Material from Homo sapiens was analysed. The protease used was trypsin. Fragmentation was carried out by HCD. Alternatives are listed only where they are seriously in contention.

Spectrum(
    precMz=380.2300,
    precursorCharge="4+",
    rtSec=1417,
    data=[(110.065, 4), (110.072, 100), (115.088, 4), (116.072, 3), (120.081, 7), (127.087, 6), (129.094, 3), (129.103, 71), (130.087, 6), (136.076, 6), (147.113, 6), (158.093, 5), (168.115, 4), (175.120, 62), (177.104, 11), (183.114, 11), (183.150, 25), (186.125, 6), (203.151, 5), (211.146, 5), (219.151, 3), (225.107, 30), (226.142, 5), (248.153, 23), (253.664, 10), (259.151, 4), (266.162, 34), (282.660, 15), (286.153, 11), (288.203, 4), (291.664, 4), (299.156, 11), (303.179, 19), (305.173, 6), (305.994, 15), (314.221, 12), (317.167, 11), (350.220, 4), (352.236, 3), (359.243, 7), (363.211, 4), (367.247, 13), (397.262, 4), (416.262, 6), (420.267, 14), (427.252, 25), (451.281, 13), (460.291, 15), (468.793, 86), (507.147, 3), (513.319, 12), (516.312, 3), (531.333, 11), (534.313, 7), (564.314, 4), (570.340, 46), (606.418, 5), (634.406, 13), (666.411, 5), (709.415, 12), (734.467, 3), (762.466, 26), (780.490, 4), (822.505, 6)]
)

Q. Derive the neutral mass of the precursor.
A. First m/z − 1.00728, then × 4: 1516.891 Da.

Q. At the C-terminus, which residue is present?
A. Arginine, written R.

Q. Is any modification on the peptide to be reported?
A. Nope.

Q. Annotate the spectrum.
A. {"y1": 175.12, "y2": 303.18, "y3": 416.26, "y4": 513.32, "y5": 570.34, "y7++": 420.27, "y8++": 468.79, "y9++": 534.31, "b2": 266.16, "b4": 451.28, "b4++": 226.14, "b5++": 291.66, "y1-NH3": 158.09, "y2-NH3": 286.15, "y6-NH3": 709.42, "y7-NH3": 822.51, "b2-H2O": 248.15, "b3-H2O": 305.17, "b5-H2O": 564.31, "b5-H2O++": 282.66, "internal PL-CO": 183.15, "internal KG": 186.13, "internal PL": 211.15, "internal KGK": 314.22, "internal GKM": 317.17, "internal PLR": 367.25, "internal PLRGPL": 634.41, "H immonium": 110.07}

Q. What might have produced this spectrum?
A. HKGKMPLRGPLQR (near certain, 99%)

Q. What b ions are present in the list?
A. b2, b4 and b5.

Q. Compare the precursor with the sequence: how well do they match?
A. The theoretical m/z is 380.2266, which gives an error of +9.0 ppm.

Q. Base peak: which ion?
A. At m/z 110.072 the ion is H immonium, which denotes the immonium ion of histidine.

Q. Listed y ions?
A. y1, y2, y3, y4, y5, y7, y8 and y9.